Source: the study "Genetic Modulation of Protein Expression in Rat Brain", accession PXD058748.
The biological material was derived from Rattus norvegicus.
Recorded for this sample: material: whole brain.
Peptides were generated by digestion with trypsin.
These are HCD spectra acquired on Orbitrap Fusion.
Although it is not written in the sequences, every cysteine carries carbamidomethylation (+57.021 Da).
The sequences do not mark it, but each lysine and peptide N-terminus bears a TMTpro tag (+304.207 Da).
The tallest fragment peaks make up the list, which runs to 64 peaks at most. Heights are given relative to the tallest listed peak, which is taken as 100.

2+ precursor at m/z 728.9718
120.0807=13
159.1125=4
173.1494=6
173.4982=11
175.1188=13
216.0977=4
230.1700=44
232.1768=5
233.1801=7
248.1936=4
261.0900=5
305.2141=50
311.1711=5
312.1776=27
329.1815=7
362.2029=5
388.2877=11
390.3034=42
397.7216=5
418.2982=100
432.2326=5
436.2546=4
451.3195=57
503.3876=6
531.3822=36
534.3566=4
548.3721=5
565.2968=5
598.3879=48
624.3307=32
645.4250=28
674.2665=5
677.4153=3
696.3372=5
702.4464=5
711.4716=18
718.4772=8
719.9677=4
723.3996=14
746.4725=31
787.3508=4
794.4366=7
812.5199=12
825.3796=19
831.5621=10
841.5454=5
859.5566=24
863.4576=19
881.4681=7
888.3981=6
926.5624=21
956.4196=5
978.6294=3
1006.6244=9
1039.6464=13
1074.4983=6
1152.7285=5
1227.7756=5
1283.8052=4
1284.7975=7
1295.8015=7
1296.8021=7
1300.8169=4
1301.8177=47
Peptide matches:
#1 IINTIFK, 0.50
#2 LINTLFK, 0.50
The sequence fits with Ile and with Leu.
Interpreted peaks, taking the likeliest candidate:
m/z 418.2982: b(1)
m/z 451.3195: y(1)
m/z 305.2141: tag ion
m/z 598.3879: y(2)
m/z 390.3034: a(1)
m/z 531.3822: b(2)
m/z 746.4725: b(4)
m/z 645.4250: b(3)
m/z 859.5566: b(5)
m/z 926.5624: y(5)
m/z 711.4716: y(3)
m/z 120.0807: immonium F
m/z 1039.6464: y(6)
m/z 812.5199: y(4)
m/z 831.5621: a(5)
m/z 1006.6244: b(6)
m/z 718.4772: a(4)
m/z 329.1815: internal-INT
m/z 503.3876: a(2)
m/z 841.5454: b(5)-H2O
m/z 311.1711: internal-INT-H2O
m/z 216.0977: internal-NT
m/z 719.9677: prec-H2O++
m/z 978.6294: a(6)
Likely co-fragmented peptide: GFDVASVMSVTLSCDHR, charge 3, m/z 729.03; its peaks: y(1) 175.1188, y(2) 312.1776, b(3) 624.3307, y(5) 674.2665, b(4) 723.3996, y(6) 787.3508, b(5) 794.4366, b(6) 881.4681, y(7) 888.3981, y(9) 1074.4983